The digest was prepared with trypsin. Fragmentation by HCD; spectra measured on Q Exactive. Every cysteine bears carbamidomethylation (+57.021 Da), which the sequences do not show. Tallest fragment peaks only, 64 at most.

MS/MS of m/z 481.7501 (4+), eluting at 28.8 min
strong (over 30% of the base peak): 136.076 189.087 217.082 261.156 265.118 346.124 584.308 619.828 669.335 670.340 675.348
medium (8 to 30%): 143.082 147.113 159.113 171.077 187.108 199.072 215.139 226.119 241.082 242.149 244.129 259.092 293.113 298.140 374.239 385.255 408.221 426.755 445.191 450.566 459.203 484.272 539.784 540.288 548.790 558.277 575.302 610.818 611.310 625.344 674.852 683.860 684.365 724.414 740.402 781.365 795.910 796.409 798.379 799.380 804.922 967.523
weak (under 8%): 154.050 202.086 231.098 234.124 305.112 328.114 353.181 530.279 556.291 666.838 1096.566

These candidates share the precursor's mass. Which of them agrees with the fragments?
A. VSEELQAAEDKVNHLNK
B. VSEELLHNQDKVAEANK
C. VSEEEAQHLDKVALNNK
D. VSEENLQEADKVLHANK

Candidate A, VSEELQAAEDKVNHLNK. Tally of matched b and y ions: 18 for A, 8 for B, 6 for C and 6 for D.

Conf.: 0.99
Ions assigned: {"y11(2+)": 619.828, "y2": 261.156, "int(SE-CO)": 189.087, "int(SE)": 217.082, "y10(2+)": 584.308, "int(SEE)": 346.124, "y12-NH3(2+)": 675.348, "b4": 445.191, "a2": 159.113, "y9(2+)": 548.790, "b2": 187.108, "y14(2+)": 804.922, "int(EE)": 259.092, "y2-NH3": 244.129, "y13(2+)": 740.402, "y1": 147.113, "y12(2+) iso1": 684.365, "y8(2+)": 484.272, "y12(2+)": 683.860, "y6": 724.414, "y9-NH3(2+)": 540.288, "y11-NH3(2+)": 611.310, "int(LQ)": 242.149, "y5": 625.344, "y12-H2O(2+)": 674.852, "y14-NH3(2+)": 796.409, "y9-H2O(2+)": 539.784, "b5": 558.277, "y3": 374.239, "b3-H2O": 298.140, "y8": 967.523, "y7(2+)": 426.755, "y10-H2O(2+)": 575.302, "int(AA)": 143.082, "y11-H2O(2+)": 610.818, "int(SE-H2O)": 199.072, "int(EE-H2O)": 241.082, "y14-H2O(2+)": 795.910, "int(SEE-H2O)": 328.114, "y9": 1096.566, "int(EE-CO)": 231.098, "a5": 530.279}